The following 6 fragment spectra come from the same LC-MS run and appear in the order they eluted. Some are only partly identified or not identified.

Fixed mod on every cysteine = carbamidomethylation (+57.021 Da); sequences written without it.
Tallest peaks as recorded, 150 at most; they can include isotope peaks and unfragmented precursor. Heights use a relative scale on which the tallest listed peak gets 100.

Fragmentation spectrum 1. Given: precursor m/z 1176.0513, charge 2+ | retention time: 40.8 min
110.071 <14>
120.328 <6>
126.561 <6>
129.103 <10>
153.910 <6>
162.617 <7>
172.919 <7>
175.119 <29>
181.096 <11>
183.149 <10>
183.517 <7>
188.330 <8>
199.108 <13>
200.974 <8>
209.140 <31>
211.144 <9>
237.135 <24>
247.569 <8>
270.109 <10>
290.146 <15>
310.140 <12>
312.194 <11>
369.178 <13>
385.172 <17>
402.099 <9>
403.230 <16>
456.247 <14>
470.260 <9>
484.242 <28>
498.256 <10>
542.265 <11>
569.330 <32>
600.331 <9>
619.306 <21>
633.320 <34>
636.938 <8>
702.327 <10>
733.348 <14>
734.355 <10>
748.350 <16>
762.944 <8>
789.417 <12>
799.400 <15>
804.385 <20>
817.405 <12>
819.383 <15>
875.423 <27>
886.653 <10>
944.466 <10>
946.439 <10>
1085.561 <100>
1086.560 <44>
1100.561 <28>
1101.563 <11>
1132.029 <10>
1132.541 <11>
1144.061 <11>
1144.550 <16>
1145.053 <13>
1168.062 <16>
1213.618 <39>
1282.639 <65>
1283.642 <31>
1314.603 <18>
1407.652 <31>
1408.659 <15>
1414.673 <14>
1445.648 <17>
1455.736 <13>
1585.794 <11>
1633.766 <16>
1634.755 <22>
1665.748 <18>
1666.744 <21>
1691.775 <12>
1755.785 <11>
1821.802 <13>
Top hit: no confident match

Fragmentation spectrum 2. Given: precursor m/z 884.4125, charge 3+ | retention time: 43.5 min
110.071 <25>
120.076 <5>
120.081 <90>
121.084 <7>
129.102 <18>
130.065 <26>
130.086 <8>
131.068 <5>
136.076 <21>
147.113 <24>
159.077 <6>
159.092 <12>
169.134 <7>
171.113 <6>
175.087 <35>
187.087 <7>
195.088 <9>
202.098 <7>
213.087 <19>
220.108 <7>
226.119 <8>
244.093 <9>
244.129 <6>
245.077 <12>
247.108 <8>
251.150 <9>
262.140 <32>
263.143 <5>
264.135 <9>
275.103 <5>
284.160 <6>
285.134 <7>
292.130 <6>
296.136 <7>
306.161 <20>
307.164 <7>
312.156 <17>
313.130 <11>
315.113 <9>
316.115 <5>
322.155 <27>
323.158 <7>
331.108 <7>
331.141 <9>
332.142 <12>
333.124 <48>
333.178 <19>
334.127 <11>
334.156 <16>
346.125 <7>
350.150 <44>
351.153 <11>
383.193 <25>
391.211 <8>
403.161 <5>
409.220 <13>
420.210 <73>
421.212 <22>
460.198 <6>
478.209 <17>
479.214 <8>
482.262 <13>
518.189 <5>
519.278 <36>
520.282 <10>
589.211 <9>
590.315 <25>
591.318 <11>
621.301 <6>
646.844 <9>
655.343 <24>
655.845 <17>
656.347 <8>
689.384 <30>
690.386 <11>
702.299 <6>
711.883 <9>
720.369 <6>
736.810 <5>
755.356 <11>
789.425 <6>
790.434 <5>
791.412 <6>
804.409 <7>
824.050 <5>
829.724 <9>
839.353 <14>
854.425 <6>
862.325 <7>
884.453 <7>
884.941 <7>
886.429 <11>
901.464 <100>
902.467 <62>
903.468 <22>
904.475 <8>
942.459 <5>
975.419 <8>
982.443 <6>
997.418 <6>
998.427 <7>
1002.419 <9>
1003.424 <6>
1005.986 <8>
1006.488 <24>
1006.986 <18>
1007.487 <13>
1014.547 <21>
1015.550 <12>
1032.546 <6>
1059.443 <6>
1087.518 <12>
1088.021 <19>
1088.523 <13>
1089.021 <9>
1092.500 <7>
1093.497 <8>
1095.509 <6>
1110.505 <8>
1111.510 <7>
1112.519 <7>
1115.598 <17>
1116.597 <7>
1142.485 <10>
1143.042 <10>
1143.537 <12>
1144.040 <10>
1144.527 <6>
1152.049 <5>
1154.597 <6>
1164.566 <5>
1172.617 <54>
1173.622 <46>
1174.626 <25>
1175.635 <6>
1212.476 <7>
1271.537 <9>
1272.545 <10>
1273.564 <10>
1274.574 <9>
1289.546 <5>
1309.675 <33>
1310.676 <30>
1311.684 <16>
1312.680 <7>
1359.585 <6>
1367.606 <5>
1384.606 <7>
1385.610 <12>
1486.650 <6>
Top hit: FW(+15.99)QYGADETDIHGTIPDVAVSADK
Probability: 0.75
Other possibilities: -
Fragment annotation:
147.11 → y1
262.14 → y2
333.18 → y3
420.21 → y4
519.28 → y5
590.32 → y6
689.38 → y7
804.41 → y8
901.46 → y9
1014.55 → y10
1115.60 → y11
1172.62 → y12
1309.68 → y13
655.34 → y13++
711.88 → y14++
1005.99 → y20++
1087.52 → y21++
350.15 → b2
478.21 → b3
129.10 → y1-H2O
130.09 → y1-NH3
244.13 → y2-H2O
202.10 → y4-NH3++
1154.60 → y12-H2O
1143.04 → y22-NH3++
332.14 → b2-H2O
460.20 → b3-H2O
322.16 → a2
159.08 → internal GT
171.11 → internal VA
195.09 → internal HG
213.09 → internal PD
244.09 → internal GAD
245.08 → internal DE
251.15 → internal IH
264.14 → internal QY-CO
292.13 → internal QY
296.14 → internal HGT
312.16 → internal PDV
316.12 → internal ADE
331.14 → internal W(+15.99)Q
346.13 → internal DET
383.19 → internal PDVA
409.22 → internal IHGT
482.26 → internal PDVAV
110.07 → immonium H
120.08 → immonium F
136.08 → immonium Y
159.09 → immonium W
121.08 → immonium F iso1
263.14 → y2 iso1
323.16 → a2 iso1
351.15 → b2 iso1
421.21 → y4 iso1
479.21 → b3 iso1
520.28 → y5 iso1
591.32 → y6 iso1
655.85 → y13++ iso1
656.35 → y13++ iso2
690.39 → y7 iso1
902.47 → y9 iso1
903.47 → y9 iso2
904.48 → y9 iso3
1015.55 → y10 iso1
1088.02 → y21++ iso1
1088.52 → y21++ iso2
1089.02 → y21++ iso3
1116.60 → y11 iso1
1143.54 → y22-NH3++ iso1
1144.04 → y22-NH3++ iso2
1173.62 → y12 iso1
1174.63 → y12 iso2
1175.64 → y12 iso3
1310.68 → y13 iso1
1311.68 → y13 iso2
1312.68 → y13 iso3

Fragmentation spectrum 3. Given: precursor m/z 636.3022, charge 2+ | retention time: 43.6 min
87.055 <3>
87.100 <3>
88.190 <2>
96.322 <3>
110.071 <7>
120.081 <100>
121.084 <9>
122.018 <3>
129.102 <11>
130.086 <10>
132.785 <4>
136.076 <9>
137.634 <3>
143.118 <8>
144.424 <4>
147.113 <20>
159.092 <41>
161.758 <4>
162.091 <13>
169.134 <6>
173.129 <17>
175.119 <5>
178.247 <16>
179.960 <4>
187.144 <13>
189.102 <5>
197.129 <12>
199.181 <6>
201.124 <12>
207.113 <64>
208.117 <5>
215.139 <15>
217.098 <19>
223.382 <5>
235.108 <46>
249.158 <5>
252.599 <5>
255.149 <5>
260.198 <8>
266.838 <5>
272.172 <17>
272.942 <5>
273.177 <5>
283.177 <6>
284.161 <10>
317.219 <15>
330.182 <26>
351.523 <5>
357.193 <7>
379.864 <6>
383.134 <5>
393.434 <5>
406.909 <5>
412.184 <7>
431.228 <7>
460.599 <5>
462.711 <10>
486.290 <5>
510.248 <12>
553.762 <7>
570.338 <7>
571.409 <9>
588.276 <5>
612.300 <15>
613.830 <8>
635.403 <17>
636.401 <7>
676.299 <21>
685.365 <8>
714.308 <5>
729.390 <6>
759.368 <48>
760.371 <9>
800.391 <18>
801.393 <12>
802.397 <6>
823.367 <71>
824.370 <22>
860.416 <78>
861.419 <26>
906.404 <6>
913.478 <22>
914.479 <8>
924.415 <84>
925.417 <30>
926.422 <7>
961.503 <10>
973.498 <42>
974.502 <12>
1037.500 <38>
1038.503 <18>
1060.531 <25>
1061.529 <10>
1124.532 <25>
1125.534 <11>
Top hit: FSLTFD(-18.01)M(+15.99)DGLK
Probability: 0.45
Other possibilities: FSLTFDM(+15.99)D(-18.01)GLK (confidence 0.45)
Fragment annotation for the first candidate:
147.11 → y1
260.20 → y2
317.22 → y3
676.30 → y6
823.37 → y7
412.18 → y7++
924.42 → y8
462.71 → y8++
1037.50 → y9
1124.53 → y10
235.11 → b2
129.10 → y1-H2O
130.09 → y1-NH3
612.30 → y6-CH4SO
759.37 → y7-CH4SO
860.42 → y8-CH4SO
906.40 → y8-H2O
973.50 → y9-CH4SO
510.25 → y9-H2O++
1060.53 → y10-CH4SO
553.76 → y10-H2O++
217.10 → b2-H2O
330.18 → b3-H2O
431.23 → b4-H2O
207.11 → a2
173.13 → internal SL-CO
187.14 → internal LT-CO
197.13 → internal LT-H2O
201.12 → internal SL
215.14 → internal LT
120.08 → immonium F
121.08 → immonium F iso1
208.12 → a2 iso1
760.37 → y7-CH4SO iso1
824.37 → y7 iso1
861.42 → y8-CH4SO iso1
925.42 → y8 iso1
926.42 → y8 iso2
974.50 → y9-CH4SO iso1
1038.50 → y9 iso1
1061.53 → y10-CH4SO iso1
1125.53 → y10 iso1

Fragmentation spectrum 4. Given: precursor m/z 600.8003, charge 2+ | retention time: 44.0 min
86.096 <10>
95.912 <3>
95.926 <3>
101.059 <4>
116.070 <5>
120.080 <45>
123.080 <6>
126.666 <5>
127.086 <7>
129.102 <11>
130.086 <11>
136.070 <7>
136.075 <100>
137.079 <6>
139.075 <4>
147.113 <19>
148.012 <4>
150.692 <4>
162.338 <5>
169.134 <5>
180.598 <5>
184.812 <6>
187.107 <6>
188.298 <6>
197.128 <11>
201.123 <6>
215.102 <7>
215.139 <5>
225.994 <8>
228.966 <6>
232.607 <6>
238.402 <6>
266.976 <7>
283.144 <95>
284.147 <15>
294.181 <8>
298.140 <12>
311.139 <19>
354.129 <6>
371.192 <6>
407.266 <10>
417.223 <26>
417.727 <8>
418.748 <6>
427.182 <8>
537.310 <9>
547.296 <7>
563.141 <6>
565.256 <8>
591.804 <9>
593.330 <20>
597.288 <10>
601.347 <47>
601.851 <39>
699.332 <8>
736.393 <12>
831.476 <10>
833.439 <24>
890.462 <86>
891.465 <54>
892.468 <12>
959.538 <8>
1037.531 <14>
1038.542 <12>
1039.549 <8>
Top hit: YFGPE(+14.02)GELFK
Probability: 0.90
Other possibilities: -
Fragment annotation:
147.11 → y1
294.18 → y2
407.27 → y3
593.33 → y5
736.39 → y6
833.44 → y7
417.22 → y7++
890.46 → y8
1037.53 → y9
311.14 → b2
129.10 → y1-H2O
130.09 → y1-NH3
283.14 → a2
298.14 → internal GPE(+14.02)
427.18 → internal PE(+14.02)GE
86.10 → immonium L/I
120.08 → immonium F
136.08 → immonium Y
137.08 → immonium Y iso1
284.15 → a2 iso1
417.73 → y7++ iso1
891.47 → y8 iso1
892.47 → y8 iso2
1038.54 → y9 iso1
1039.55 → y9 iso2

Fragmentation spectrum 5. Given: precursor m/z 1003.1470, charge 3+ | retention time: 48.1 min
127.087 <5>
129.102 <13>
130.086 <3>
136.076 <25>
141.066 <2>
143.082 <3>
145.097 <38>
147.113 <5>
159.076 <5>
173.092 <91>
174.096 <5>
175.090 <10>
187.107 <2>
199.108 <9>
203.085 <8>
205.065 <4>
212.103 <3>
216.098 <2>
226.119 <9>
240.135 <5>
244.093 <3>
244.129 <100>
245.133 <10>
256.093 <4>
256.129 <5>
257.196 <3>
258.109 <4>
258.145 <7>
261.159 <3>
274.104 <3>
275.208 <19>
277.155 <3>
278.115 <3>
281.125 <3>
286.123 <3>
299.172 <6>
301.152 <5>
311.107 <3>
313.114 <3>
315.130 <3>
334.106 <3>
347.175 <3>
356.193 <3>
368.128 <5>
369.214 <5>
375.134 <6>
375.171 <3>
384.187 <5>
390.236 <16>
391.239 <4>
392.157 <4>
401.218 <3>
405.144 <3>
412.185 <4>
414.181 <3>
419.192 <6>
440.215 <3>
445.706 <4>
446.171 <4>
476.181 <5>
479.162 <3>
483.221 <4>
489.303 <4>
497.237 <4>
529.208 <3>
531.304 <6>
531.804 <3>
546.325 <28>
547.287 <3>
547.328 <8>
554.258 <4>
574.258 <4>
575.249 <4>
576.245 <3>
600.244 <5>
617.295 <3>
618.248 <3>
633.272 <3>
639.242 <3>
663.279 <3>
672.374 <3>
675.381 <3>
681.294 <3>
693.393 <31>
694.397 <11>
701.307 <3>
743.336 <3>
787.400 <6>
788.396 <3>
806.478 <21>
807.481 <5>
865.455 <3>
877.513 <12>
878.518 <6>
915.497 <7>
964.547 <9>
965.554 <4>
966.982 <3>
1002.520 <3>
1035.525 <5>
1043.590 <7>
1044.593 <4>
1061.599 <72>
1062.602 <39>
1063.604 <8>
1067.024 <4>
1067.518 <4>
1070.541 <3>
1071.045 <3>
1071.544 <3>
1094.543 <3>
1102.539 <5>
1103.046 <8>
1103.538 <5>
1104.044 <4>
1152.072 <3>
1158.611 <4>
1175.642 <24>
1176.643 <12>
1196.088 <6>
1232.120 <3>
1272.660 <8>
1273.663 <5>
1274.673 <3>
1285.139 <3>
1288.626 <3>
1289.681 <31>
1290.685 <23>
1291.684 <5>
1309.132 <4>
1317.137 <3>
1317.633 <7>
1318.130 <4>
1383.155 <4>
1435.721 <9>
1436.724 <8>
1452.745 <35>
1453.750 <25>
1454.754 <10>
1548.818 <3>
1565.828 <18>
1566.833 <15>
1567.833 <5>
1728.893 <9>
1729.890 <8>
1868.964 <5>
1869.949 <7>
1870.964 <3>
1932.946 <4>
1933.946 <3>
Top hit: TAAMGN(+0.98)ASVAAEGM(+15.99)YLYNNPSALFGVDKK
Probability: 0.85
Other possibilities: -
Fragment annotation:
147.11 → y1
275.21 → y2
390.24 → y3
489.30 → y4
546.33 → y5
693.39 → y6
806.48 → y7
877.51 → y8
964.55 → y9
1061.60 → y10
531.30 → y10++
1175.64 → y11
1289.68 → y12
1452.75 → y13
1565.83 → y14
1728.89 → y15
1932.95 → y17
966.98 → y17++
1067.02 → y19++
1102.54 → y20++
1152.07 → y21++
1288.63 → y24++
1317.14 → y25++
173.09 → b2
244.13 → b3
375.17 → b4
129.10 → y1-H2O
130.09 → y1-NH3
257.20 → y2-H2O
187.11 → y3-NH3++
675.38 → y6-H2O
1043.59 → y10-H2O
1158.61 → y11-NH3
1272.66 → y12-NH3
1435.72 → y13-NH3
1548.82 → y14-NH3
1868.96 → y17-CH4SO
1070.54 → y20-CH4SO++
1285.14 → y25-CH4SO++
226.12 → b3-H2O
414.18 → b5-H2O
529.21 → b6-H2O
600.24 → b7-H2O
145.10 → a2
347.18 → a4
141.07 → internal AS-H2O
143.08 → internal AA
159.08 → internal AS
175.09 → internal AM-CO
203.09 → internal AM
205.07 → internal GM(+15.99)
212.10 → internal NP
240.14 → internal ASV-H2O
244.09 → internal GN(+0.98)A
256.09 → internal N(+0.98)AS-H2O
256.13 → internal PSA
258.11 → internal AEG
258.15 → internal ASV
261.16 → internal LF
274.10 → internal N(+0.98)AS
277.16 → internal YL
278.12 → internal YN
311.11 → internal M(+15.99)Y
334.11 → internal EGM(+15.99)
368.13 → internal GM(+15.99)Y
369.21 → internal PSAL
375.13 → internal AMGN(+0.98)
392.16 → internal YNN
405.14 → internal AEGM(+15.99)
419.19 → internal FGVD
440.22 → internal YLY
554.26 → internal YLYN
136.08 → immonium Y
174.10 → b2 iso1
245.13 → b3 iso1
391.24 → y3 iso1
531.80 → y10++ iso1
547.33 → y5 iso1
694.40 → y6 iso1
807.48 → y7 iso1
878.52 → y8 iso1
965.55 → y9 iso1
1044.59 → y10-H2O iso1
1062.60 → y10 iso1
1063.60 → y10 iso2
1067.52 → y19++ iso1
1071.05 → y20-CH4SO++ iso1
1071.54 → y20-CH4SO++ iso2
1103.05 → y20++ iso1
1103.54 → y20++ iso2
1104.04 → y20++ iso3
1176.64 → y11 iso1
1273.66 → y12-NH3 iso1
1274.67 → y12-NH3 iso2
1290.69 → y12 iso1
1291.68 → y12 iso2
1317.63 → y25++ iso1
1318.13 → y25++ iso2
1436.72 → y13-NH3 iso1
1453.75 → y13 iso1
1454.75 → y13 iso2
1566.83 → y14 iso1
1567.83 → y14 iso2
1729.89 → y15 iso1
1933.95 → y17 iso1

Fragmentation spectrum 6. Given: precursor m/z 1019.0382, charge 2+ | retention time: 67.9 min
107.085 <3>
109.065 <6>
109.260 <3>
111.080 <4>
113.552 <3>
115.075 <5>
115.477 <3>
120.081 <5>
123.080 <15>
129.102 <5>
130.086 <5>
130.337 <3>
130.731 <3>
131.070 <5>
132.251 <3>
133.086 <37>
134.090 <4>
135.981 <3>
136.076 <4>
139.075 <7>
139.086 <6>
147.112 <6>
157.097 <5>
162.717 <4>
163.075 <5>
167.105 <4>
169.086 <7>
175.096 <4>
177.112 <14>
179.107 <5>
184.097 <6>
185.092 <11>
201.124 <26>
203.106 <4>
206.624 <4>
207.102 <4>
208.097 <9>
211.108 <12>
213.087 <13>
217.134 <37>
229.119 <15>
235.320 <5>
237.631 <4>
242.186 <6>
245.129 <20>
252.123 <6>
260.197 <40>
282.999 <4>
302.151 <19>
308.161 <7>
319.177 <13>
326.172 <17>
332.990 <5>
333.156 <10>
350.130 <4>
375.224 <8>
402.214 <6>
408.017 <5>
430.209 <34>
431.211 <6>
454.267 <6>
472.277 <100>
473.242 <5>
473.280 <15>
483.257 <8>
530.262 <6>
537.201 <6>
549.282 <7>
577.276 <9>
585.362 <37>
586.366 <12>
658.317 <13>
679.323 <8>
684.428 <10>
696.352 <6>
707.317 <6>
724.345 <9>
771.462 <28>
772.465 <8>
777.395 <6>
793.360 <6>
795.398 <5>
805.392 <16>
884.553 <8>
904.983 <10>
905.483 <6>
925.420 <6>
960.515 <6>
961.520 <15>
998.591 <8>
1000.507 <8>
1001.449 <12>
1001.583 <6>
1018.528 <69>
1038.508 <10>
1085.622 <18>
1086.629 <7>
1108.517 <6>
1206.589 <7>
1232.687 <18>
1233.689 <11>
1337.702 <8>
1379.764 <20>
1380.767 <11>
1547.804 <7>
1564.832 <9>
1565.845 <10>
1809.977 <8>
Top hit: (+26.02)-TTPFGQFFSNISVLPDLK
Probability: 0.90
Other possibilities: -
Fragment annotation:
147.11 → y1
260.20 → y2
375.22 → y3
472.28 → y4
585.36 → y5
684.43 → y6
771.46 → y7
884.55 → y8
998.59 → y9
1085.62 → y10
1232.69 → y11
1379.76 → y12
1564.83 → y14
904.98 → y16++
229.12 → b2
326.17 → b3
473.24 → b4
530.26 → b5
658.32 → b6
805.39 → b7
129.10 → y1-H2O
130.09 → y1-NH3
242.19 → y2-H2O
454.27 → y4-H2O
211.11 → b2-H2O
308.16 → b3-H2O
1547.80 → b14-H2O
201.12 → a2
777.40 → a7
185.09 → internal PD-CO
213.09 → internal PD
217.13 → internal PF-CO
245.13 → internal PF
302.15 → internal PFG
333.16 → internal FGQ
430.21 → internal PFGQ
577.28 → internal PFGQF
724.35 → internal PFGQFF
120.08 → immonium F
431.21 → internal PFGQ iso1
473.28 → y4 iso1
586.37 → y5 iso1
772.47 → y7 iso1
905.48 → y16++ iso1
1086.63 → y10 iso1
1233.69 → y11 iso1
1380.77 → y12 iso1
1565.85 → y14 iso1

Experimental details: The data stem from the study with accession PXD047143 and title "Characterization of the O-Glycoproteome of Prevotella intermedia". Derived from Prevotella intermedia ATCC 25611 = DSM 20706. Prevotella intermedia was fractionated into membrane, soluble, detergent-extracted inner membrane and outer membrane vesicle samples to characterise its O-glycoproteome. Some membrane and vesicle samples were partially deglycosylated with trifluoromethanesulfonic acid. Proteins were separated by SDS-PAGE into 12 gel segments, digested and analysed by LC-MS/MS. Cells lysed and fractionated; SDS-PAGE into 12 gel segments, in-gel trypsin digestion; Dionex UHPLC with Orbitrap Fusion Lumos, FAIMS, HCD/CID/ETD/EThcD. Sample details: strain: ATCC 25611. Protease: trypsin. The instrument was Orbitrap Fusion Lumos.